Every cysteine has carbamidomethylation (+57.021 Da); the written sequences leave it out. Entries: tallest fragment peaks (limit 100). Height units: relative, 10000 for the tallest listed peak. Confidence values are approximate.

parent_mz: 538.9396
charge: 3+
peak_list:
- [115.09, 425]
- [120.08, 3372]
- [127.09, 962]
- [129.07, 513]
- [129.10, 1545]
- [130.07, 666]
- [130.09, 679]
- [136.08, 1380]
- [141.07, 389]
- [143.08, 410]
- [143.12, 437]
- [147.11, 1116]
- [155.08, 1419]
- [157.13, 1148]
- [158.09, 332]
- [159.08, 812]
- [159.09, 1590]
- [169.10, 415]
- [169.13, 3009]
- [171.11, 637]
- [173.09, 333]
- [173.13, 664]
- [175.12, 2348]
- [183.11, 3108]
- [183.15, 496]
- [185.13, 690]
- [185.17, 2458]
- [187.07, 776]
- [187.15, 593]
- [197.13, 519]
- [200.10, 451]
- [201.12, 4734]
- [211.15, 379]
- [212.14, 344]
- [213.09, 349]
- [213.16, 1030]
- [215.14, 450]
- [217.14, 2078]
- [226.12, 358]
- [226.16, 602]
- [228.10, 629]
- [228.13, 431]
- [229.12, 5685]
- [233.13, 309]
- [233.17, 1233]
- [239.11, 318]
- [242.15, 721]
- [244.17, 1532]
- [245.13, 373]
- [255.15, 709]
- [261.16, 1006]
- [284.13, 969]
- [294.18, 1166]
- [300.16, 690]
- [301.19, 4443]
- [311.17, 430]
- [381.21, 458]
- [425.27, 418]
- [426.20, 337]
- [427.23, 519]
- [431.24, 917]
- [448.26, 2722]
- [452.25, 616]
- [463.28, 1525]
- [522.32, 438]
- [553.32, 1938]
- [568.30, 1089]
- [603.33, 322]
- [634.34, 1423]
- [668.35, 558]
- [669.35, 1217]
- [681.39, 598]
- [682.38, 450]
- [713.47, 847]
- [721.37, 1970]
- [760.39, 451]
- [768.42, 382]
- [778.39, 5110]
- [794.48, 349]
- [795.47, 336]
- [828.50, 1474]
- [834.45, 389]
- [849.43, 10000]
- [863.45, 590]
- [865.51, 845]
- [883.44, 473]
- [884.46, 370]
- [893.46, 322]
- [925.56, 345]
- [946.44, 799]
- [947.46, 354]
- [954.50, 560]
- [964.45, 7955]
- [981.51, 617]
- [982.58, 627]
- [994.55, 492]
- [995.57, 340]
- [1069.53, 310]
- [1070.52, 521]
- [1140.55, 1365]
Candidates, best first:
#1 IMGTSMEALIHHFK: 90%
PTMs: none; Formula: C72H115N19O19S2; Monoisotopic mass: 1613.8058 Da; Precursor mass error: -5.5 ppm; Source protein: NADH-quinone oxidoreductase subunit D (nqo3, A0ABY3Z3V3); Position in protein: 347-360; Taxon: Streptomyces rimosus; Observed mass: 1613.797 Da
Peaks accounted for:
120.08 → immonium F
129.10 → y1-H2O
130.09 → y1-NH3
147.11 → y1
217.14 → a2
245.13 → b2
294.18 → y2
431.24 → y3
568.30 → y4
681.39 → y5
794.48 → y6
865.51 → y7
994.55 → y8

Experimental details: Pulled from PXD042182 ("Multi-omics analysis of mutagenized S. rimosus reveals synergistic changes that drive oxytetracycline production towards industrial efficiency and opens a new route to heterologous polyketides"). Sample: Streptomyces rimosus subsp. rimosus. Sample details: material: cells. Protease used: trypsin. Note that the instrument was Q Exactive HF. These are deconvoluted peaks, so an ion of higher charge, the precursor included, can appear at its 1+ m/z.